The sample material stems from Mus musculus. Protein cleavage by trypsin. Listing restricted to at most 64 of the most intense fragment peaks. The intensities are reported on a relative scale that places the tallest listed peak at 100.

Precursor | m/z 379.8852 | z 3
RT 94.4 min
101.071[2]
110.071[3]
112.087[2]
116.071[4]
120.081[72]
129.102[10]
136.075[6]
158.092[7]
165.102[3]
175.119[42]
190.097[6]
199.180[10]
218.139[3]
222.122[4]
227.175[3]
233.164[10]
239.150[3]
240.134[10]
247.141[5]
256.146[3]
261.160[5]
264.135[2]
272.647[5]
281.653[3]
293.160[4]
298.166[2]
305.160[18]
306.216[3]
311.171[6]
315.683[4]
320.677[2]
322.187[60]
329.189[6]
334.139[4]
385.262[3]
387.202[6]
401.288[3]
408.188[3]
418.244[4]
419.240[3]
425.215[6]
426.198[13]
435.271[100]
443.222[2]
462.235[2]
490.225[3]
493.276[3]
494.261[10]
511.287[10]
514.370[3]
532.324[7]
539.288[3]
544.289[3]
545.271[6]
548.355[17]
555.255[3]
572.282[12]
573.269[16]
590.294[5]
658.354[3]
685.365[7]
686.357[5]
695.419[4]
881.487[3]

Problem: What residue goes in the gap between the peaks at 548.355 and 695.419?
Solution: Gap: 147.064 | Match: phenylalanine (F) | Residue mass: 147.068

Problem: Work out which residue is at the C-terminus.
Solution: That is arginine (R).

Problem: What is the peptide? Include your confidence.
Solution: QKADFLIFR
Est. probability: 99%

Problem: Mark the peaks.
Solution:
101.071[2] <a1>
110.071[3] <?>
112.087[2] <R-NH3 immonium>
116.071[4] <?>
120.081[72] <b2-H2O^2+>
129.102[10] <?>
136.075[6] <?>
158.092[7] <y1-NH3>
165.102[3] <?>
175.119[42] <y1>
190.097[6] <?>
199.180[10] <int LI-CO>
218.139[3] <y3^2+>
222.122[4] <?>
227.175[3] <int LI>
233.164[10] <int FL-CO>
239.150[3] <b2-H2O>
240.134[10] <b2-NH3>
247.141[5] <?>
256.146[3] <?>
261.160[5] <int FL>
264.135[2] <?>
272.647[5] <?>
281.653[3] <?>
293.160[4] <?>
298.166[2] <?>
305.160[18] <y2-NH3>
306.216[3] <?>
311.171[6] <b3-NH3>
315.683[4] <?>
320.677[2] <?>
322.187[60] <y2>
329.189[6] <?>
334.139[4] <int ADF>
385.262[3] <?>
387.202[6] <?>
401.288[3] <?>
408.188[3] <?>
418.244[4] <y3-NH3>
419.240[3] <?>
425.215[6] <b4-H2O>
426.198[13] <b4-NH3>
435.271[100] <y3>
443.222[2] <b4>
462.235[2] <int KADF>
490.225[3] <?>
493.276[3] <?>
494.261[10] <?>
511.287[10] <?>
514.370[3] <?>
532.324[7] <?>
539.288[3] <?>
544.289[3] <?>
545.271[6] <?>
548.355[17] <y4>
555.255[3] <?>
572.282[12] <b5-H2O>
573.269[16] <b5-NH3>
590.294[5] <b5>
658.354[3] <?>
685.365[7] <b6-H2O>
686.357[5] <?>
695.419[4] <y5>
881.487[3] <y7>

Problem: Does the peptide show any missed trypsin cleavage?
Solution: The peptide has 1, after K2.

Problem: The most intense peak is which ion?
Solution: m/z 435.271 = y3; the last 3 residues (IFR), charge 1+.

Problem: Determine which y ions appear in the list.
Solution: y1, y2, y3, y4, y5 and y7.

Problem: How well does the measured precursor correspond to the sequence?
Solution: By calculation the m/z is 379.8854, which means an error of -0.4 ppm.